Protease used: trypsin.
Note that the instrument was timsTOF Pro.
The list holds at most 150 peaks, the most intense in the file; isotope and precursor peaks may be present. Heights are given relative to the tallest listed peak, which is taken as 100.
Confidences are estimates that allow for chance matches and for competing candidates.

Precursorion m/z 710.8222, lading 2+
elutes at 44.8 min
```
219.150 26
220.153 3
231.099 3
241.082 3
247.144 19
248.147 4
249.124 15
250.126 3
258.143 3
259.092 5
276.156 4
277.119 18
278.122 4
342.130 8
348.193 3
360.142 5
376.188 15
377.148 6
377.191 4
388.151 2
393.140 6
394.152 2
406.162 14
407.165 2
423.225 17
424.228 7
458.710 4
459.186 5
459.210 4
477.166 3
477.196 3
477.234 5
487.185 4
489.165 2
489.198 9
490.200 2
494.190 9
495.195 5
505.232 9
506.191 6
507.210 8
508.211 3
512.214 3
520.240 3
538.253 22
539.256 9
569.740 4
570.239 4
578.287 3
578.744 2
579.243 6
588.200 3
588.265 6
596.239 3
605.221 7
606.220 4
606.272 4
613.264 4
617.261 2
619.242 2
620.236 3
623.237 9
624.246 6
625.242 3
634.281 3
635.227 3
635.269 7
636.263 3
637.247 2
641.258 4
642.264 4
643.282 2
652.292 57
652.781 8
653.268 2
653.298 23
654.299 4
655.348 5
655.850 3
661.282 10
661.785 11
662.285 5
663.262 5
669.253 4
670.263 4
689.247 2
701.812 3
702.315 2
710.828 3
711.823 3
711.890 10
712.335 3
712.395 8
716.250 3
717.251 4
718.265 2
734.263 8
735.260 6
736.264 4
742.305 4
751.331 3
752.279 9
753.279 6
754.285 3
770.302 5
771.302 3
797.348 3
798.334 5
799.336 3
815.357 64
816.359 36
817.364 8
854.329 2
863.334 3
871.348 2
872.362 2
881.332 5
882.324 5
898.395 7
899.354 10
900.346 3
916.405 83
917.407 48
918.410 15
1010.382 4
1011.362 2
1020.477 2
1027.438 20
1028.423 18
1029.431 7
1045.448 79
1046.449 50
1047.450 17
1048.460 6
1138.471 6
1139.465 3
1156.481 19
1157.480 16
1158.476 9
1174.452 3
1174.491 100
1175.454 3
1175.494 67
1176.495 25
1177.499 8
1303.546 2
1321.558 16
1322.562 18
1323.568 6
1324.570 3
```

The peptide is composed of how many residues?
A total of 11 residues.

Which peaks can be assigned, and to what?
y2 (276.156), y3 (423.225), y4 (538.253), y5 (652.292), y6 (815.357), y7 (916.405), y7^2 (458.710), y8 (1045.448), y9 (1174.491), y10 (1321.558), y10^2 (661.282), b2 (247.144), b3 (376.188), b4 (505.232), b5 (606.272), y2-H2O (258.143), y4-H2O (520.240), y5-H2O (634.281), y5-NH3 (635.269), y6-H2O (797.348), y6-NH3 (798.334), y7-H2O (898.395), y8-H2O (1027.438), y8-NH3 (1028.423), y9-H2O (1156.481), y9-H2O^2 (578.744), y9-NH3^2 (579.243), y10-H2O (1303.546), b5-H2O (588.265), b6-H2O (751.331), a2 (219.150), a3 (348.193), a4 (477.234), a5 (578.287), parent-H2O^2 (701.812), internal ET (231.099), internal EE-H2O (241.082), internal FE-CO (249.124), internal EE (259.092), internal FE (277.119), internal EET-H2O (342.130), internal EET (360.142), internal NDF (377.148), internal FEE-H2O (388.151), internal YND (393.140), internal FEE (406.162), internal TYND (494.190), internal NDFE (506.191), internal FEET (507.210), a2 isotope (220.153), b2 isotope (248.147), internal FE-CO isotope (250.126), internal FE isotope (278.122), b3 isotope (377.191), internal FEE isotope (407.165), y3 isotope (424.228), y7^2 isotope (459.210), internal TYND isotope (495.195), internal FEET isotope (508.211), y4 isotope (539.256), y5 isotope (653.298), y5 2nd isotope (654.299), y10^2 isotope (661.785), y10^2 2nd isotope (662.285), parent-H2O^2 isotope (702.315), y6-NH3 isotope (799.336), y6 isotope (816.359), y6 2nd isotope (817.364), y7 isotope (917.407), y7 2nd isotope (918.410), y8-NH3 isotope (1029.431), y8 isotope (1046.449), y8 2nd isotope (1047.450), y8 3rd isotope (1048.460), y9-H2O isotope (1157.480), y9-H2O 2nd isotope (1158.476), y9 isotope (1175.494), y9 2nd isotope (1176.495), y9 3rd isotope (1177.499), y10 isotope (1322.562), y10 2nd isotope (1323.568), y10 3rd isotope (1324.570)

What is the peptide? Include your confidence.
VFEETYNDFEK
ID confidence: 0.99